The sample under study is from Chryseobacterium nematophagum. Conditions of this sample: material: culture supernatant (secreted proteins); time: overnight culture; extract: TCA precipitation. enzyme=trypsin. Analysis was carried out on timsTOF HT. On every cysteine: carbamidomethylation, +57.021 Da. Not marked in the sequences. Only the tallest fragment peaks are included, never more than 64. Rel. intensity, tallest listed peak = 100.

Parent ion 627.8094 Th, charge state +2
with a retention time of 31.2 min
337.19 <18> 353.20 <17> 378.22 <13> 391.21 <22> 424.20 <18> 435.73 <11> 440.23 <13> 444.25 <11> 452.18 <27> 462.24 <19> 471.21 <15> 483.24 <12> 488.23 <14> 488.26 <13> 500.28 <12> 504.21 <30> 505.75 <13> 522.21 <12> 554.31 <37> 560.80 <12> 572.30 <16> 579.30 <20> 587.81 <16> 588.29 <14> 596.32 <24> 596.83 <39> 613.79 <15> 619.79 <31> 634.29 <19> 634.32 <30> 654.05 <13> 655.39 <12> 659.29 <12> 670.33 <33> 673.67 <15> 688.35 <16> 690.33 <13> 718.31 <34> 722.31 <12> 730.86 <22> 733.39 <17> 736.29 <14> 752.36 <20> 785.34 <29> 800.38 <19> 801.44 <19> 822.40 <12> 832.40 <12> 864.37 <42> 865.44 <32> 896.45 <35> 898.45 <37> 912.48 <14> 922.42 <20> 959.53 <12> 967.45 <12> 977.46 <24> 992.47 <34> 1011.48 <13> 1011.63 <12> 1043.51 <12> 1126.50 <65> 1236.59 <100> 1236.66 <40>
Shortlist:
1. KDDYVNELMK (0.99)
Modified residues: none
Monoisotopic mass: 1253.5962 Da
Mass error: +6.4 ppm
Intensity explained: 22%
Assignments:
  504.21 b4-H2O
  522.21 b4
  634.32 y5
  718.31 b6-NH3
  733.39 y6
  864.37 b7
  896.45 y7
  977.46 b8
  1011.48 y8
  1126.50 y9